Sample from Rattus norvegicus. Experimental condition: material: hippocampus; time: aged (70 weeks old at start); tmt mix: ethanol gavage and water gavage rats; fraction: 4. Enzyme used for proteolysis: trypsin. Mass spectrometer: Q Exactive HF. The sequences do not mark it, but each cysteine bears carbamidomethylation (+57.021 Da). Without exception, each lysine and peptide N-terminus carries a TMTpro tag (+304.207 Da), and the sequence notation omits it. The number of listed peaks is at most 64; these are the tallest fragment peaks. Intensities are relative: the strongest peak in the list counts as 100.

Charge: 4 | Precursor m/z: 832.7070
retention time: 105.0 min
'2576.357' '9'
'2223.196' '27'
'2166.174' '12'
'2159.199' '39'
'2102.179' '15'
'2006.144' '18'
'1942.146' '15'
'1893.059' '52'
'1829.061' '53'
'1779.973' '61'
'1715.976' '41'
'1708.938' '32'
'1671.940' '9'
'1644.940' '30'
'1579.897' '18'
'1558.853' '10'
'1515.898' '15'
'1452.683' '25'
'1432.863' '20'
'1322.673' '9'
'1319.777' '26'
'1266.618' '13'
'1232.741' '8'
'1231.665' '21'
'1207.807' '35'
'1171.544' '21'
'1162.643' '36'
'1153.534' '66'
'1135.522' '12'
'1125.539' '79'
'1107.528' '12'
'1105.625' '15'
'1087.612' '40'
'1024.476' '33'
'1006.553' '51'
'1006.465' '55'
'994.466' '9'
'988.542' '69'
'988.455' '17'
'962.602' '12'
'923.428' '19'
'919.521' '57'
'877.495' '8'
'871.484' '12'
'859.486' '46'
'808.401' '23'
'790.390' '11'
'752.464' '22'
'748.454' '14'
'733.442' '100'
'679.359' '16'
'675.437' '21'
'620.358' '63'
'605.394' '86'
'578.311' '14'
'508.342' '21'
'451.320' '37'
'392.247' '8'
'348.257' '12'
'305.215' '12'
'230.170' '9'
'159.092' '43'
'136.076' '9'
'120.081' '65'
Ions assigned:
451.320	y1
508.342	y2
605.394	y3
752.464	y4
962.602	y6
1232.741	y8
1319.777	y9
1432.863	y10
1579.897	y11
1708.938	y12
1779.973	y13
1893.059	y14
2006.144	y15
2166.174	y16
2223.196	y17
392.247	b1
620.358	b3
733.442	b4
919.521	b5
1006.553	b6
1105.625	b7
1162.643	b8
1322.673	b9
2576.357	b20
1515.898	y11-CH4SO
1644.940	y12-CH4SO
1715.976	y13-CH4SO
1829.061	y14-CH4SO
1942.146	y15-CH4SO
2102.179	y16-CH4SO
2159.199	y17-CH4SO
988.542	b6-H2O
1087.612	b7-H2O
120.081	Imm-F
159.092	Imm-W
305.215	intact tag
Putative peptide: SIDIWSVGCILAEM(+15.99)LSNRPIFPGK
How sure: 0.99
Alternative assignments: none close
PTMs: oxidation on M14; Precursor mass error: -0.8 ppm; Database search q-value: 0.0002; Measured neutral mass: 3326.799 Da; Order taken from the database: I2-D3, N17-R18, P19-I20